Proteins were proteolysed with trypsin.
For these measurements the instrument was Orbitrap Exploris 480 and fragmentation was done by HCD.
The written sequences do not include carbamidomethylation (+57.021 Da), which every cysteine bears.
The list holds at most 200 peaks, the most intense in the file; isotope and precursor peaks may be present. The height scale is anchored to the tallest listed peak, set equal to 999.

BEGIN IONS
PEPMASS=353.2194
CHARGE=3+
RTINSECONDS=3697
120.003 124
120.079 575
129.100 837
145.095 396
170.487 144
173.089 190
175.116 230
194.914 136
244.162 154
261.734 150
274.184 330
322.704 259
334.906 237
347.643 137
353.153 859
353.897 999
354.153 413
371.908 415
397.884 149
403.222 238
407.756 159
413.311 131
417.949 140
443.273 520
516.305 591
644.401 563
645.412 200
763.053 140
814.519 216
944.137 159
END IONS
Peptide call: ATAGLKLEVR
Certainty: 90%
Alternatives: none close
Mods: none; Formula: C46H84N14O14; Precursor error: +6.8 ppm; Backbone bonds with an ion: 7 of 9; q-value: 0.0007; Precursor neutral mass: 1056.636 Da
What each peak is: 145.095: a2 | 173.089: b2 | 175.116: y1 | 274.184: y2 | 322.704: y5++ | 403.222: y3 | 407.756: y7++ | 443.273: y8++ | 516.305: y4 | 644.401: y5